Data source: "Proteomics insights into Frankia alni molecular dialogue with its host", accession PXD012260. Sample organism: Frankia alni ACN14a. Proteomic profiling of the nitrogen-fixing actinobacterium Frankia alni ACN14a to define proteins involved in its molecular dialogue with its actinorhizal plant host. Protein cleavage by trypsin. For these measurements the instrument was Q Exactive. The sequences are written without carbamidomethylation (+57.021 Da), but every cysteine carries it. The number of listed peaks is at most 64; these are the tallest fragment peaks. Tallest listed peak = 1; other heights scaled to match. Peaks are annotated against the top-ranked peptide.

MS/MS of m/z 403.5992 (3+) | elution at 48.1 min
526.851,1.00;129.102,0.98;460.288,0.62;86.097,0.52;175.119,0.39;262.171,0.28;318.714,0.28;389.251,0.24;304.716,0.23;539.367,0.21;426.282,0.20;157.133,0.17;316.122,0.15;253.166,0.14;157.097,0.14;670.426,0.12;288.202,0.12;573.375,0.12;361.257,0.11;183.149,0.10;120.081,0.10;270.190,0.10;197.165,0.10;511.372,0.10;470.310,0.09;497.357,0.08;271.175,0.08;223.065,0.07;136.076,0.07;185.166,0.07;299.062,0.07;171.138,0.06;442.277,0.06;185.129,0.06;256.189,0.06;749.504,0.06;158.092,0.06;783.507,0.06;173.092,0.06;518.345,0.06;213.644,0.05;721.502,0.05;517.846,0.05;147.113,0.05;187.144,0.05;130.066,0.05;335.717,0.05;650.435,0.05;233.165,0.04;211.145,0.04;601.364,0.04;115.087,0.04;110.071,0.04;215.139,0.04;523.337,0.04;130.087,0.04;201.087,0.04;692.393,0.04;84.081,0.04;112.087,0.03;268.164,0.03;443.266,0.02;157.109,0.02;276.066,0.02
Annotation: 175.119 [y1 +R]; 288.202 [y2 +L]; 389.251 [y3 +T]; 460.288 [y4 +A]; 573.375 [y5 +L]; 670.426 [y6 +P]; 335.717 [y6(2+)]; 783.507 [y7 +L]; 470.310 [y8(2+) +R]; 526.851 [y9(2+) +L]; 157.097 [b2 +GV]; 426.282 [b4 +LR]; 213.644 [b4(2+)]; 539.367 [b5 +L]; 270.190 [b5(2+)]; 318.714 [b6(2+) +P]; 749.504 [b7 +L]; 517.846 [b10(2+) +ATL]; 157.109 [y1-18]; 158.092 [y1-17]; 271.175 [y2-17]; 442.277 [y4-18]; 443.266 [y4-17]; 518.345 [y9-17(2+)]; 129.102 [a2]; 511.372 [a5]; 157.133 [int LA-28]; 173.092 [int AT]; 183.149 [int LP-28]; 185.129 [int LA]; 187.144 [int TL-28]; 211.145 [int LP]; 215.139 [int TL]; 86.097 [Imm-L/I]; 112.087 [Imm-R-17]
Putative peptide: GVLRLPLATLR
ID confidence: firm, 99%
PTMs: none | Formula: C55H101N17O13 | Species: Frankia alni